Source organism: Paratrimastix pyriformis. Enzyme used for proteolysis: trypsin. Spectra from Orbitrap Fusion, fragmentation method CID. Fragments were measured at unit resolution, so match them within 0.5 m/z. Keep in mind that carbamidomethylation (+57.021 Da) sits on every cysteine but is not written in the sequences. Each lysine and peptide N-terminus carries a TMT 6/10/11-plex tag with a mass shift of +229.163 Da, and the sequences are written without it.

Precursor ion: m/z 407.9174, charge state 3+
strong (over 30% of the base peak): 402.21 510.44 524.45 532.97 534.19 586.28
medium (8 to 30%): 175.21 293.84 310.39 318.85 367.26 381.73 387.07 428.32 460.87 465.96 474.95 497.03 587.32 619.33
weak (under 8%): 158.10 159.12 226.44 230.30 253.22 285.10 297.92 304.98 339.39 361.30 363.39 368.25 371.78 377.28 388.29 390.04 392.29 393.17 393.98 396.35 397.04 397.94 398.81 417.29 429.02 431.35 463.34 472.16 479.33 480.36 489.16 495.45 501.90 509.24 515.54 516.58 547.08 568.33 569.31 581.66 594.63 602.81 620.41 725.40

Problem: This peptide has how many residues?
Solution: Residue count: 8.

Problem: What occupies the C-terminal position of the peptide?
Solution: Arginine (R)

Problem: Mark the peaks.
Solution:
175.21: y1
361.30: y3
586.28: y5
293.84: y5++
371.78: y6++
428.32: y7++
367.26: b1
480.36: b2
318.85: b3++
431.35: b5++
474.95: b6++
524.45: b7++
158.10: y1-NH3
619.33: b3-NH3
465.96: b6-H2O++
402.21: p-H2O+++
368.25: b1 isotope
587.32: y5 isotope
620.41: b3-NH3 isotope

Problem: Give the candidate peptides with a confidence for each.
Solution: {"HIRPQSVR": "99%"}

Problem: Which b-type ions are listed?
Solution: b1, b2, b3, b5, b6 and b7.